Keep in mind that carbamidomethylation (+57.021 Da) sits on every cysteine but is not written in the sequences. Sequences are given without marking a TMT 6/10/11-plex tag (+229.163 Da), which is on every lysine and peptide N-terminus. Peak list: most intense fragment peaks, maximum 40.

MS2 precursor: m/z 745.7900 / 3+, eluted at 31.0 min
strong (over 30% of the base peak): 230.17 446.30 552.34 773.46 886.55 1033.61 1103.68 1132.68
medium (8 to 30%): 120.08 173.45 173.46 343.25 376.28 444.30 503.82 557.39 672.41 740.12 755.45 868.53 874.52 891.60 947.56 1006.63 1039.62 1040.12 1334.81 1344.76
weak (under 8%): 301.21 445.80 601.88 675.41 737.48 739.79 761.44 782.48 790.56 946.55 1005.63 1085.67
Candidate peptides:
1. LTLDTIFVPN[+0.9840]TGKK	99%
Chemical formula: C95[13C]12H178N19[15N]3O28
Calculated mass: 2234.3495 Da
Precursor error: -0.6 ppm
Intensity explained: 85%
Backbone bonds with an ion: 12 of 13
From protein: Non-selective voltage-gated ion channel VDAC3 (VDAC3, Q9Y277)
Organism: Homo sapiens
Order not shown by the fragments: G12-K13
Annotated peaks: 376.28 [y1] | 790.56 [y3] | 891.60 [y4] | 446.30 [y4++] | 1006.63 [y5] | 503.82 [y5++] | 1103.68 [y6] | 552.34 [y6++] | 601.88 [y7++] | 675.41 [y8++] | 782.48 [y10++] | 343.25 [b1] | 444.30 [b2] | 557.39 [b3] | 672.41 [b4] | 773.46 [b5] | 886.55 [b6] | 1033.61 [b7] | 1132.68 [b8] | 1344.76 [b10] | 1085.67 [y6-H2O] | 755.45 [b5-H2O] | 868.53 [b6-H2O] | 739.79 [precursor-H2O+++] | 740.12 [precursor-NH3+++] | 120.08 [immonium F] | 230.17 [cleaved tag]

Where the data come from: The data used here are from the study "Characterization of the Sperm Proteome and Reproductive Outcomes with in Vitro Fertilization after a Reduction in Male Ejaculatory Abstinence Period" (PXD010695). The sample originates from Homo sapiens. Sample details: material: sperm from semen; clinical group: normal. The protease here was trypsin. Measured on Orbitrap Fusion (HCD).